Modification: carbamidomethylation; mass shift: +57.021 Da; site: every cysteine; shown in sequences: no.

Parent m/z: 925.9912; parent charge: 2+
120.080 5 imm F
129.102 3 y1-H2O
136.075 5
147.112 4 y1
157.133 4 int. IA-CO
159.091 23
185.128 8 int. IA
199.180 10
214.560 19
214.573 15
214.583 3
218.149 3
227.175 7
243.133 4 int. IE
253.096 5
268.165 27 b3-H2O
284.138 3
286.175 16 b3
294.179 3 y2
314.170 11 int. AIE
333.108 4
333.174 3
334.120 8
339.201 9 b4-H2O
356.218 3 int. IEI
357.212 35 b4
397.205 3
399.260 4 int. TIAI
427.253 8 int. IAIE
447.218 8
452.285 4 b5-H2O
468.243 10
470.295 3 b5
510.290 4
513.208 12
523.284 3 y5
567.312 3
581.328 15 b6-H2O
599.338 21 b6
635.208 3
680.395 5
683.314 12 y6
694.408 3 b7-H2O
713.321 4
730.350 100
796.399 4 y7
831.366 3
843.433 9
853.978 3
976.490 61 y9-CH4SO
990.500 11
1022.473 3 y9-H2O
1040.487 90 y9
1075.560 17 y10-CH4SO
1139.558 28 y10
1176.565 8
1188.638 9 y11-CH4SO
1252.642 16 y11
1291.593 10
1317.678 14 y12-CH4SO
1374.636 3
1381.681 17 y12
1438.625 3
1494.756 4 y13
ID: ATIAIEIVPM[Oxidation]LCGTAFK
Confidence: very high, 98%
Mods: oxidation on M10
Monoisotopic mass: 1849.9682 Da
Share of listed intensity explained: 60%
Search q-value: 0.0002
From protein: Elongation factor G (fusA, B9L7K0)
Residues: 249-265
Precursor neutral mass: 1849.968 Da
Residues whose order the peaks leave open: A1-I3, P9-M10, G13-A15
Probable co-eluting peptide: LIWM[Oxidation]DGEFIPWNDAK, 2+, precursor 925.94. Ions: 218.149 = y2, 227.175 = b2, 333.174 = y3, 447.218 = y4, 730.350 = y6, 843.433 = y7, 990.500 = y8, 1176.565 = y10, 1291.593 = y11, 1438.625 = y12

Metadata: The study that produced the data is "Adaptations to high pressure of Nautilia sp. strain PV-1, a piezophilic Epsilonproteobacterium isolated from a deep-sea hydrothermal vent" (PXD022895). Sample from Nautilia sp. PV-1. enzyme=trypsin. Instrument | Q Exactive HF.